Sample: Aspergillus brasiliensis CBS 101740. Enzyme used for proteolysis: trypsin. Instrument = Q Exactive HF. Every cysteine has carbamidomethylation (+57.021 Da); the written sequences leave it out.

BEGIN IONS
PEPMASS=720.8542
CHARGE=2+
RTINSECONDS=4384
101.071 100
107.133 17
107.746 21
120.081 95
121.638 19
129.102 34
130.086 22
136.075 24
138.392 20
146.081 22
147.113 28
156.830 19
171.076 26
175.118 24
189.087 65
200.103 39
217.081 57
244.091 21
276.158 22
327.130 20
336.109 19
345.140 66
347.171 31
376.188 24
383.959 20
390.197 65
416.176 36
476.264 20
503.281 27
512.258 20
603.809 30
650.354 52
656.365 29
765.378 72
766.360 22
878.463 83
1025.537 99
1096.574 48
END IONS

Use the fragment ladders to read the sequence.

The precursor, m/z 720.8542 with charge state 2+, has neutral mass 1439.694 Da.

Starting from water plus a proton (19.018), the y series reads from the C-terminus:
y1 147.113: +128.095 = K
y2 276.158: +129.045 = E
y3 390.197: +114.039 = N
y4 503.281: +113.084 = L/I
y5 650.354: +147.073 = F
y6 765.378: +115.024 = D
y7 878.463: +113.085 = L/I
y8 1025.537: +147.074 = F
y9 1096.574: +71.037 = A
Remainder from the last y ion to MH+: 344.13 = a gap (residues unknown)

b series read N-terminus first; origin at a proton (1.007):
b2 217.081: +216.074 = possibly D + T, or E + S
b3 345.140: +128.059 = Q
b4 416.176: +71.036 = A

That gives [216.074 Da]QAFLDFLNEK; these steps do not settle the rest. Any L could be I.

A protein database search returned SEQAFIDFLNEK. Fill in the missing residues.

The gap of 216.074 is SE, calculated 216.075.
The peptide's calculated mass is 1439.693 Da.

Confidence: 0.99
Peak labels: 101.071: imm(Q), 120.081: imm(F), 129.102: y1-H2O, 130.086: y1-NH3, 147.113: y1, 189.087: a2, 200.103: internal-QA, 217.081: b2, 244.091: internal-NE, 276.158: y2, 327.130: b3-H2O, 345.140: b3, 347.171: internal-QAF, 376.188: internal-FID, 390.197: y3, 416.176: b4, 503.281: y4, 603.809: y10-H2O++, 650.354: y5, 765.378: y6, 878.463: y7, 1025.537: y8, 1096.574: y9